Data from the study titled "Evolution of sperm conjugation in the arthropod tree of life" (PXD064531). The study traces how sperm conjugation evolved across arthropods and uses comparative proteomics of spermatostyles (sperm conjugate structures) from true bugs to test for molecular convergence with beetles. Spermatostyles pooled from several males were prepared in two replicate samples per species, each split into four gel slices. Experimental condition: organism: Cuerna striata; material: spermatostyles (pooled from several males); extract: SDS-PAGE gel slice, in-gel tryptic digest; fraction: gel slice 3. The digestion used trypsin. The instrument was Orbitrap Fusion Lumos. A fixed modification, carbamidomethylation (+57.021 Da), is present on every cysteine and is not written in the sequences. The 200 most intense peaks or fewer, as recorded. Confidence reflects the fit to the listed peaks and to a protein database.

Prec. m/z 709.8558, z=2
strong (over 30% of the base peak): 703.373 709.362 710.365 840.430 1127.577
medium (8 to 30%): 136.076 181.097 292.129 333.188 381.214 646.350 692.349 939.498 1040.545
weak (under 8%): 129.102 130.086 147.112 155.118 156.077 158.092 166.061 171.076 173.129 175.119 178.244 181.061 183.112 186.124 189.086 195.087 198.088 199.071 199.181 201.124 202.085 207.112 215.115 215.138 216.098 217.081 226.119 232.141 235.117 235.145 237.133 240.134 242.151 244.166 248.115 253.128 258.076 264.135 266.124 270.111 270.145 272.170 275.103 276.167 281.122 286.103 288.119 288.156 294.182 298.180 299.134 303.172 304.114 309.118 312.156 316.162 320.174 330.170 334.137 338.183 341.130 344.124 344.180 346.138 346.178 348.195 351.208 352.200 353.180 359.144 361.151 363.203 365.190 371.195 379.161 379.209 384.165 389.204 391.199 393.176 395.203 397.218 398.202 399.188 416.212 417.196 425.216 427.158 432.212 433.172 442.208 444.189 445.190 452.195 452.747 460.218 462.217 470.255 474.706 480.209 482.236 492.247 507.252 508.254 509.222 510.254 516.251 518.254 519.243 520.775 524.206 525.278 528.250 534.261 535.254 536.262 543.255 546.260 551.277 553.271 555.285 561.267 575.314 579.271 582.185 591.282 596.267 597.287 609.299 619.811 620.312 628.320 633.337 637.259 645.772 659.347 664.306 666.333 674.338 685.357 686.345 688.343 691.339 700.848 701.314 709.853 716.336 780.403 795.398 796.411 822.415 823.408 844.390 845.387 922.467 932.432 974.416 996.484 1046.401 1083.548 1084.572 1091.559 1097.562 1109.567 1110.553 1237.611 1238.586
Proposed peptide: YQSTVHGAIETGR - high
Chemical formula: C60H95N19O21; Calculated monoisotopic mass: 1417.6950 Da; Precursor mass error: +1.4 ppm; Bonds covered: 11 of 12; Source protein: Amine oxidase domain-containing protein (g.29359, A0A1B6FJZ1); Position in protein: 449-461; Neutral mass: 1417.697 Da; Order not shown by the fragments: I9-E10
Fragment annotation:
y_1: 175.12
y_2: 232.14
y_3: 333.19
y_5: 575.31
y_6: 646.35
y_7: 703.37
y_8: 840.43
y_9: 939.50
y_9^2: 470.26
y_10: 1040.55
y_10^2: 520.78
y_11: 1127.58
y_12^2: 628.32
b_2: 292.13
b_3: 379.16
b_4: 480.21
b_5: 579.27
b_6: 716.34
b_8: 844.39
y_1-NH3: 158.09
y_2-NH3: 215.12
y_3-NH3: 316.16
y_7-H2O: 685.36
y_7-NH3: 686.35
y_8-H2O: 822.42
y_8-NH3: 823.41
y_9-NH3: 922.47
y_11-H2O: 1109.57
y_11-NH3: 1110.55
y_11-H2O^2: 555.29
y_12-NH3^2: 619.81
b_2-NH3: 275.10
b_3-H2O: 361.15
b_5-H2O: 561.27
b_10-NH3^2: 535.25
a_2: 264.14
a_6: 688.34
parent-H2O^2: 700.85
parent^2: 709.85
int(ST-H2O): 171.08
int(TV-CO): 173.13
int(TV-H2O): 183.11
int(ST): 189.09
int(HG): 195.09
int(QS-H2O): 198.09
int(TV): 201.12
int(QS): 216.10
int(VH): 237.13
int(GAI): 242.15
int(HGA): 266.12
int(STV-H2O): 270.15
int(ETG): 288.12
int(STV): 288.16
int(TVH): 338.18
int(IET): 344.18
int(VHGA): 365.19
int(GAIE): 371.20
int(HGAI): 379.21
int(TVHG): 395.20
int(QSTV): 416.21
int(STVH): 425.22
imm Y: 136.08
y_12-NH3^2+i: 620.31
b_8+i: 845.39